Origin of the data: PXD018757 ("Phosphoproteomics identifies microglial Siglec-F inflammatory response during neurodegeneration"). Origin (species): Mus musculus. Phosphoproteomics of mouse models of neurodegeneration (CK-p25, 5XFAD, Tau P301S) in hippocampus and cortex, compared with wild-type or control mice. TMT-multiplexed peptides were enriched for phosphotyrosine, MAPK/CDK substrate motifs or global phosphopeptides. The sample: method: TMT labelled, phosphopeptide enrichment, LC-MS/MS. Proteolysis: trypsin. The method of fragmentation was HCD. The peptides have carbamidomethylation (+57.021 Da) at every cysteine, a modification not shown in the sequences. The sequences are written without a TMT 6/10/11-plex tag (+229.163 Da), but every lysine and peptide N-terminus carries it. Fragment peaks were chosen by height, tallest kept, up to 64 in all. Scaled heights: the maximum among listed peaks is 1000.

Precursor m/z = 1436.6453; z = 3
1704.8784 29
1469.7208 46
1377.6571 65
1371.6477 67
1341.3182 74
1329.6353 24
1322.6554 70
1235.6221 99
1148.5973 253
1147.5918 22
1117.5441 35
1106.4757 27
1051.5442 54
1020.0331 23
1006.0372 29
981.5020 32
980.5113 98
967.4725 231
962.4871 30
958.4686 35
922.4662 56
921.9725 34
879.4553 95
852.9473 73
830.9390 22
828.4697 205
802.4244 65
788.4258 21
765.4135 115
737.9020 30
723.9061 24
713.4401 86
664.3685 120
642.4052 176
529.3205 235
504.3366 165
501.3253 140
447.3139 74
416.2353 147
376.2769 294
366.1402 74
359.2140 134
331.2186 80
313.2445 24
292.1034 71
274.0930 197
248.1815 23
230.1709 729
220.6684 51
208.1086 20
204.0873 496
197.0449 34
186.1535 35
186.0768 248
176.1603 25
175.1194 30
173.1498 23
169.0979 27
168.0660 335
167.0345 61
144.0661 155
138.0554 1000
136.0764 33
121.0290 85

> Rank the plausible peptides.
EGILADCEKETCS[Phospho]PVS[Phospho]EGEEFSSPATNTCGAK - 95%

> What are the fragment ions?
169.0979: internal PA, 230.1709: tag ion, 331.2186: a1, 359.2140: b1, 376.2769: y1, 416.2353: b2, 447.3139: y2, 501.3253: a3, 504.3366: y3, 529.3205: b3, 642.4052: b4, 664.3685: y4, 713.4401: b5, 737.9020: b9(2+), 765.4135: y5, 802.4244: b10(2+), 828.4697: b6, 852.9473: b11(2+), 879.4553: y6, 962.4871: y7-18, 967.4725: b13-98(2+), 980.5113: y7, 1051.5442: y8, 1117.5441: b8, 1148.5973: y9, 1235.6221: y10, 1322.6554: y11, 1469.7208: y12, 1704.8784: b11

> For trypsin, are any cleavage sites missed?
1 skipped, after K9.

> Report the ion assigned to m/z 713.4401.
That peak, m/z 713.4401, is b5: the first 5 residues (EGILA), charge 1+.